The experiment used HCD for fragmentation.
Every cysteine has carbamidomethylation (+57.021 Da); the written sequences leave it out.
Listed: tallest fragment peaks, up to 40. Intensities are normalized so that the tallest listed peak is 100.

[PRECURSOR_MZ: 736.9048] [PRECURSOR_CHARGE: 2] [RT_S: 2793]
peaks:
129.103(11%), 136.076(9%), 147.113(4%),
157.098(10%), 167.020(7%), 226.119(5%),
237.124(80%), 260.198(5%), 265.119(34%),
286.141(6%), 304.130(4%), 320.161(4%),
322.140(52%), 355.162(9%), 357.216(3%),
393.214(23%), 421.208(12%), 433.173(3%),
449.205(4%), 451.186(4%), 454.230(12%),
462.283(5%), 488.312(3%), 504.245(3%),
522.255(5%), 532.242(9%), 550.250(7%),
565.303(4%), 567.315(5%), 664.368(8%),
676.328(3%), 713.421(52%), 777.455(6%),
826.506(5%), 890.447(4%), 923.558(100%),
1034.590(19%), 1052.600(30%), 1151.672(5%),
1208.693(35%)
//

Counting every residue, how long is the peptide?
It has 13 residues.

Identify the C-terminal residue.
K, that is, lysine.

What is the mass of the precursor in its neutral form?
1471.795 Da, the result of (m/z minus 1.00728) times 2.

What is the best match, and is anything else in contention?
TYGVEPLPQEVLK
Certainty: secure

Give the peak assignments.
y1 = 147.113 | y2 = 260.198 | y4 = 488.312 | y6 = 713.421 | y6^2+ = 357.216 | y7 = 826.506 | y8 = 923.558 | y8^2+ = 462.283 | y9 = 1052.600 | y10 = 1151.672 | y11 = 1208.693 | b2 = 265.119 | b3 = 322.140 | b4 = 421.208 | b5 = 550.250 | y1-H2O = 129.103 | y9-H2O = 1034.590 | b3-H2O = 304.130 | b5-H2O = 532.242 | a2 = 237.124 | a4 = 393.214 | a5 = 522.255 | internal-GV = 157.098 | internal-PQ = 226.119 | internal-GVE = 286.141 | internal-YGV = 320.161 | internal-PQE = 355.162 | internal-YGVE = 449.205 | internal-PQEV = 454.230 | internal-PLPQE = 565.303 | internal-PQEVL = 567.315 | internal-PLPQEV = 664.368 | imm. Y = 136.076